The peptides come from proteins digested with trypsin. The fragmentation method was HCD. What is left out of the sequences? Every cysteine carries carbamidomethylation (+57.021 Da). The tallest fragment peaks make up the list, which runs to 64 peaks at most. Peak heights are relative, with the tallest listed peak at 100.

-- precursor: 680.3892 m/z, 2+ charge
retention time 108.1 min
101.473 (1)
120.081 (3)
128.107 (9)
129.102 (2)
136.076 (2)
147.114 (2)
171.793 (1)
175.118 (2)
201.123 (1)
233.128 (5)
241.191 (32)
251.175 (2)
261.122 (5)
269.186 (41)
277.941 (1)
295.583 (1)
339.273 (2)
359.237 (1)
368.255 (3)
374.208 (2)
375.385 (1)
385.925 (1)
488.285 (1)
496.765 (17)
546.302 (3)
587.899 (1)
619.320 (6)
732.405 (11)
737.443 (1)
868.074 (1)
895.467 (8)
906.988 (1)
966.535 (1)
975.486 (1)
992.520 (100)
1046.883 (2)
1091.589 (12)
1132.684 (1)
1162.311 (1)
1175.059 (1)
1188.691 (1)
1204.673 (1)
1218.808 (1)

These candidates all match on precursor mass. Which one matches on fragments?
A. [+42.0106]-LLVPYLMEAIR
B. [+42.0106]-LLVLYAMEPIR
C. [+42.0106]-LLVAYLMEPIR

A, i.e. [+42.0106]-LLVPYLMEAIR. Matching the b and y ions to the spectrum gives 13 for A, 8 for B and 8 for C.

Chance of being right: 0.99
Ions assigned:
| m/z | ion |
|---|---|
| 175.118 | y1 +R |
| 359.237 | y3 +AI |
| 488.285 | y4 +E |
| 619.320 | y5 +M |
| 732.405 | y6 +L |
| 895.467 | y7 +Y |
| 992.520 | y8 +P |
| 496.765 | y8^2 |
| 1091.589 | y9 +V |
| 546.302 | y9^2 |
| 1204.673 | y10 +L |
| 269.186 | b2 +[+42.0106]-LL |
| 368.255 | b3 +V |
| 975.486 | y8-17 |
| 251.175 | b2-18 |
| 128.107 | a1 |
| 241.191 | a2 |
| 233.128 | int PY-28 |
| 261.122 | int PY |
| 374.208 | int PYL |
| 136.076 | immonium Y |